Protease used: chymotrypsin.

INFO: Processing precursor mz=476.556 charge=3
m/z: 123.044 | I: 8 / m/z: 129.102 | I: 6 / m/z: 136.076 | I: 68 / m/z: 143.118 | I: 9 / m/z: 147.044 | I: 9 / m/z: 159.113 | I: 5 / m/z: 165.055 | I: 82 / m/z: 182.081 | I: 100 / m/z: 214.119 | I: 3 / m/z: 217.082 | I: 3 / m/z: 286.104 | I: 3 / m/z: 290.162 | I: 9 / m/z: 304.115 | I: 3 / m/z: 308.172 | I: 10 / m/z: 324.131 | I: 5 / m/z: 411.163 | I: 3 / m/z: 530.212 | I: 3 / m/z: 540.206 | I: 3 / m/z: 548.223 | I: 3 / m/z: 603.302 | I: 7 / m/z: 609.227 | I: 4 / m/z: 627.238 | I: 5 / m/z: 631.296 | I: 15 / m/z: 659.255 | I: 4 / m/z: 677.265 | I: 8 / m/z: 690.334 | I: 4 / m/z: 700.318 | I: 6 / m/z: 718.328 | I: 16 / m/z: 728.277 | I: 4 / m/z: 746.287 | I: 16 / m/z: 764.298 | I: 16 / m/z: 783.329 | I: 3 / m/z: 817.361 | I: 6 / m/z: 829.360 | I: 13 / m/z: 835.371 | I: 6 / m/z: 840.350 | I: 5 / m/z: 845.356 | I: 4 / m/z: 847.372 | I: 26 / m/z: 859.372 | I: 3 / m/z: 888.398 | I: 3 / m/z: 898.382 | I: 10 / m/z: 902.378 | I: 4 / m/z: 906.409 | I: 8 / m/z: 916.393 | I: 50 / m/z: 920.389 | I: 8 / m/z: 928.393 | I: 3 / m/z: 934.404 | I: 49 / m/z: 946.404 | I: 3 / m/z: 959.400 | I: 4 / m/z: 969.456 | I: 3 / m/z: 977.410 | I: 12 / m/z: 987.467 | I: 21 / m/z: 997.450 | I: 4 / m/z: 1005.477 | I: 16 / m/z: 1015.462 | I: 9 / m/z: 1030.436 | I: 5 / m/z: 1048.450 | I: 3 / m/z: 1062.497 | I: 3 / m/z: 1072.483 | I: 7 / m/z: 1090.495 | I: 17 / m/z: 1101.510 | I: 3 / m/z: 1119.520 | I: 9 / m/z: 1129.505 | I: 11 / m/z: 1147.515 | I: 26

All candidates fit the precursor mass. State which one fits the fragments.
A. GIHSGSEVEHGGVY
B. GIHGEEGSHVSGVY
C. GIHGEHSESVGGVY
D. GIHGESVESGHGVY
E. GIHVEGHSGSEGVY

GIHGEHSESVGGVY, candidate C. Matched b and y ions: 4 for A, 4 for B, 8 for C, 4 for D and 5 for E.

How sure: very high, 99%
Fragment assignments:
136.076 imm Y
143.118 a2
182.081 y1
214.119 int(VGG)
217.082 int(SE)
286.104 int(SES-H2O)
290.162 b3-H2O
304.115 int(SES)
308.172 b3
324.131 int(HGE)
411.163 int(GEHS)
603.302 a6
631.296 b6
690.334 a7
700.318 b7-H2O
718.328 b7
829.360 b8-H2O
847.372 b8
906.409 a9
916.393 b9-H2O
934.404 b9
1015.462 b10-H2O
1062.497 a11
1072.483 b11-H2O
1090.495 b11
1119.520 a12
1129.505 b12-H2O
1147.515 b12